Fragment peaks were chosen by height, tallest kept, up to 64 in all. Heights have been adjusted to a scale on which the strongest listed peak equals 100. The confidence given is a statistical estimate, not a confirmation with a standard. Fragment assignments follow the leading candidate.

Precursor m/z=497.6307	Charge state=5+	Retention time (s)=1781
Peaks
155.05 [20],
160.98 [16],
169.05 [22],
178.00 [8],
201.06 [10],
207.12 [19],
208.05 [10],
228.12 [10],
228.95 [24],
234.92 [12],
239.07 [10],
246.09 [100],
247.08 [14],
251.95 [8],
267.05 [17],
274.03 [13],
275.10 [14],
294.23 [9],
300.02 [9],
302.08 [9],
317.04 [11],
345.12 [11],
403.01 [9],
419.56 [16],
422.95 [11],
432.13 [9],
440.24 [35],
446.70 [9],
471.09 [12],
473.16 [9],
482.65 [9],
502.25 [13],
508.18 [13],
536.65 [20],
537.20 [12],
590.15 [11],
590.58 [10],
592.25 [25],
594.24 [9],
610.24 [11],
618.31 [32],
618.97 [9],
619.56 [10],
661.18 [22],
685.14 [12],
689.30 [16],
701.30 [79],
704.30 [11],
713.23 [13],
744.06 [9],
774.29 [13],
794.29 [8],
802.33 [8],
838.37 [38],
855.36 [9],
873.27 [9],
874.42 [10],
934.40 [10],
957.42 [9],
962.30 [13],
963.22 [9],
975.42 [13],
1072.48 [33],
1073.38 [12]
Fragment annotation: [(440.24, "y4"), (701.30, "y6"), (838.37, "y7"), (975.42, "y8"), (1072.48, "y9"), (713.23, "y12++"), (274.03, "b2"), (590.15, "b4"), (962.30, "b8"), (957.42, "y8-H2O"), (246.09, "a2"), (934.40, "a8"), (963.22, "b8 13C"), (1073.38, "y9 13C")]
Suggested sequence: C(+57.02)IC(+57.02)RPGFAPSHEPHHC(+57.02)TPARP - 99%
Elemental formula: C105H158N36O29S3
Mass error: +0.5 ppm
Matched intensity: 38%
Bond coverage: 9 of 20
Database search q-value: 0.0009
Precursor neutral mass: 2483.117 Da
Order not fixed by the main ion series: C1-I2, C3-R4, P5-A8, S10-E12, C16-T17, P18-P21

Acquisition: enzyme=trypsin. Fragmentation method: HCD. Low-resolution MS/MS; allow 0.5 m/z on fragment masses.